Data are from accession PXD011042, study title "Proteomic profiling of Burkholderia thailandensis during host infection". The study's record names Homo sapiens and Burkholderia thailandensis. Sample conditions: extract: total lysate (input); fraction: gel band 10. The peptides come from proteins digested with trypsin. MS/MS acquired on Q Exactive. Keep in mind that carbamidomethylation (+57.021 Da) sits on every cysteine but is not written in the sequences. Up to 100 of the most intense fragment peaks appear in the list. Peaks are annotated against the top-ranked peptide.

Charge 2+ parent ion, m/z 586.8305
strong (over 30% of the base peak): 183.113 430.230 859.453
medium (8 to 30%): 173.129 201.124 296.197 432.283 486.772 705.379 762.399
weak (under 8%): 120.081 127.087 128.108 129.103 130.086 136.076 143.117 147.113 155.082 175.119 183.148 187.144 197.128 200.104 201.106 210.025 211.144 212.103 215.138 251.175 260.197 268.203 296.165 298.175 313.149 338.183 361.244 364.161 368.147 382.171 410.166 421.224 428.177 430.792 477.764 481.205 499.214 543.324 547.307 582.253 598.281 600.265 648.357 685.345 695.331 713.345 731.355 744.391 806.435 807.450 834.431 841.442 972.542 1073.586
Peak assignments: 127.087 (int(PG-28)), 129.103 (y1-18), 130.086 (y1-17), 147.113 (y1), 155.082 (int(PG)), 173.129 (a2), 183.113 (b2-18), 183.148 (int(LP-28)), 187.144 (int(TL-28)), 197.128 (int(TL-18)), 201.124 (b2), 211.144 (int(LP)), 212.103 (int(PGG)), 215.138 (int(TL)), 260.197 (y2), 296.197 (b3-18), 313.149 (int(PGGT)), 361.244 (y3), 421.224 (y9-18^2), 428.177 (int(PGGTD)), 430.230 (y9^2), 432.283 (y4), 477.764 (y10-18^2), 486.772 (y10^2), 499.214 (int(PGGTDA)), 547.307 (y5), 648.357 (y6), 705.379 (y7), 744.391 (y8-18), 762.399 (y8), 841.442 (y9-18), 859.453 (y9), 972.542 (y10), 1073.586 (y11)
Candidate: VTLPGGTDATLK
Match confidence: 0.99
Other contenders: none
Theoretical neutral mass: 1171.6449 Da | Error: +1.4 ppm | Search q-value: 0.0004 | Source protein: Transcription elongation factor, GreA/GreB, C-term family protein (C7S16_4439, A0AAW9CRC1) | Protein positions: 105-116 | Taxon: Burkholderia thailandensis | Precursor neutral mass: 1171.646 Da | Residues the ladder does not order: none